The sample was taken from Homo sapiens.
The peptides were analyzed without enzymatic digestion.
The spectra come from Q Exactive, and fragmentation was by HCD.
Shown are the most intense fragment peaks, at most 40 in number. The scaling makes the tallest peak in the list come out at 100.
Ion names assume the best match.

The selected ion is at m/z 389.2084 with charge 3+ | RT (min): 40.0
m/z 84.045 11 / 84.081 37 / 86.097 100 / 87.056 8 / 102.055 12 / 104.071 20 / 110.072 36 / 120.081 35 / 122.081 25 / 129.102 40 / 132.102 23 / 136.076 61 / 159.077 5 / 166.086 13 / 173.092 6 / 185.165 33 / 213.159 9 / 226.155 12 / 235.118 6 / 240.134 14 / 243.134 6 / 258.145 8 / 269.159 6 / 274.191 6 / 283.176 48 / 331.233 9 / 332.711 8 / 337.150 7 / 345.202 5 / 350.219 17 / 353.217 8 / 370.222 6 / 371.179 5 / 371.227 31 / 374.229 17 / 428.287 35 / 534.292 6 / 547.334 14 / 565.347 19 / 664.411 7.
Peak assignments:
  84.045 imm E-H2O
  84.081 imm K-NH3
  86.097 imm L/I
  87.056 imm N
  102.055 imm E
  132.102 y1
  136.076 imm Y
  240.134 b2-H2O
  243.134 y2-H2O
  258.145 b2
  353.217 b3-H2O
  371.227 b3
  534.292 b4
Sequence: KEIYNEKEL
Assignment confidence: 0.99
Modified residues: none; Calculated monoisotopic mass: 1164.6027 Da; Bond coverage: 4 of 8; Protein match: Eukaryotic translation initiation factor 3 subunit E (EIF3E, P60228); Protein positions: 29-37; Species: Homo sapiens; Measured neutral mass: 1164.603 Da; Residues whose order the peaks leave open: K1-E2, N5-E8